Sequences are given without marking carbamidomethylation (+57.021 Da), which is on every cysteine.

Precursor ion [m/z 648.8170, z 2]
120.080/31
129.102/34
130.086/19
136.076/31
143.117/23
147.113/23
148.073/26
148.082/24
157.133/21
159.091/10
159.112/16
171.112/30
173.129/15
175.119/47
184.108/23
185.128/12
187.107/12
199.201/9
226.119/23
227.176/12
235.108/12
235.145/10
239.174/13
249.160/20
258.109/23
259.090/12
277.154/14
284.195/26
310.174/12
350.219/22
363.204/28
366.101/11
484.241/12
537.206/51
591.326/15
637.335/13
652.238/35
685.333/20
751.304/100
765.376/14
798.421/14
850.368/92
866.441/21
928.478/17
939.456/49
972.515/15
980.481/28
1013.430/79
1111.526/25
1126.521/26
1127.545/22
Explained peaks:
  175.12 y_1
  537.21 y_4
  652.24 y_5
  751.30 y_6
  850.37 y_7
  1013.43 y_8
  1126.52 y_9
  171.11 b_2
  284.20 b_3
  143.12 a_2
  249.16 internal-IY-28
  277.15 internal-IY
  136.08 imm Y
Top candidate: AVIYVVDSCDR
Confidence in the match: almost certain, 99%
Modifications: only the fixed ones | Calculated mass: 1295.6180 Da | Precursor mass error: +1.1 ppm | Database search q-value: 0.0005 | Protein's organism: Homo sapiens | Measured neutral mass: 1295.619 Da | Termini: one end was not made by the enzyme | Order taken from the database: A1-V2, S8-D10

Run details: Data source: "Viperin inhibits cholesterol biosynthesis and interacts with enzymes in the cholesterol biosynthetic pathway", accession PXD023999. The analysed material came from Homo sapiens. Sample conditions: strain: HEK293T; material: cells; genotype: 3x-FLAG-viperin overexpression; treatment: anti-FLAG pull-down; extract: anti-FLAG immunoprecipitation. Digestion protease: trypsin. For these measurements the instrument was Orbitrap Fusion and fragmentation was done by HCD.